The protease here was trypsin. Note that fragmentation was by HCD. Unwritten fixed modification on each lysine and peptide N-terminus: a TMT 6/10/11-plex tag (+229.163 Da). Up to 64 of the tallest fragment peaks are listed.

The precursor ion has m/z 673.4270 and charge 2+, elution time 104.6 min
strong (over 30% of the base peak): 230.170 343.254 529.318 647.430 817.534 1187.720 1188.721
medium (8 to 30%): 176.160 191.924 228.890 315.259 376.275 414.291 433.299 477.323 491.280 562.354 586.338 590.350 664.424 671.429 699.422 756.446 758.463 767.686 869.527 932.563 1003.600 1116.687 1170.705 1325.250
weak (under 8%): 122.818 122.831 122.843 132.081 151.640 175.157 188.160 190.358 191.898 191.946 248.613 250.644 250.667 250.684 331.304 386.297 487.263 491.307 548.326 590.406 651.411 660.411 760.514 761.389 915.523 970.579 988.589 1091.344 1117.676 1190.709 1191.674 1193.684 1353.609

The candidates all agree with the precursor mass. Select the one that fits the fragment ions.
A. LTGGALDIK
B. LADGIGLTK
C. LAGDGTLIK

The answer is B.

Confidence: 99%
Fragment ions: 376.275 -> y1 +K, 477.323 -> y2 +T, 590.406 -> y3 +L, 647.430 -> y4 +G, 760.514 -> y5 +I, 817.534 -> y6 +G, 932.563 -> y7 +D, 1003.600 -> y8 +A, 343.254 -> b1 +L, 414.291 -> b2 +A, 529.318 -> b3 +D, 586.338 -> b4 +G, 699.422 -> b5 +I, 756.446 -> b6 +G, 869.527 -> b7 +L, 970.579 -> b8 +T, 315.259 -> a1, 386.297 -> a2, 671.429 -> a5, 664.424 -> prec-H2O++, 230.170 -> cleaved tag